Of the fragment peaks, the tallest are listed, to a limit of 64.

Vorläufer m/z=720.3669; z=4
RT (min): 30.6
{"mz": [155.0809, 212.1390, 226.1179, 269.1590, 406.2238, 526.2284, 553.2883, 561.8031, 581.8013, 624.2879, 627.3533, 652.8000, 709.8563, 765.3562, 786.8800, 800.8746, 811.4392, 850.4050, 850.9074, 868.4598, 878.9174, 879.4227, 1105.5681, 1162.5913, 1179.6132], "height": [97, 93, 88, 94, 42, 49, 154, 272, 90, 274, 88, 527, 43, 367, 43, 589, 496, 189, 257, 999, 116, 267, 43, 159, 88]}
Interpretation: HGN(+0.98)RGETGPSGPVGPAGAVGPR(+0.98)GPSGPQGIR
Estimated probability: 0.90
Elemental formula: C120H192N42O41 | Mass error: +5.4 ppm | Bond coverage: 10 of 30 | Precursor neutral mass: 2877.438 Da | Order not shown by the fragments: H1-G11, P12-V13, P15-G17, P21-R22, P24-S25, G26-R31
Peak annotations:
ion	m/z
y6	627.3533
y8 +PS	811.4392
y8++	406.2238
y9 +G	868.4598
y11++ +PR(+0.98)	561.8031
y12 +G	1179.6132
b11++	526.2284
b13++ +PV	624.2879
b14++ +G	652.8000
b17++ +PAG	765.3562
b18++ +A	800.8746
b19++ +V	850.4050
b20++ +G	878.9174
y11-NH3	1105.5681
y11-NH3++	553.2883
y12-NH3	1162.5913
y12-NH3++	581.8013
int GP	155.0809
int PQ	226.1179
b19++ isotope	850.9074

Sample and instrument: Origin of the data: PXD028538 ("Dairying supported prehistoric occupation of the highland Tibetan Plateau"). Calculus demineralized in EDTA, SP3 protocol (GuHCl, TCEP, CAA, magnetic beads), trypsin digestion, C18 StageTip desalting; nanoACQUITY C18 HSS T3 nanoLC, Q Exactive DDA top-12 HCD, positive mode. Recorded for this sample: extract: SP3 protein extraction, tryptic peptides. Digestion enzyme: trypsin. For these measurements the instrument was Q Exactive.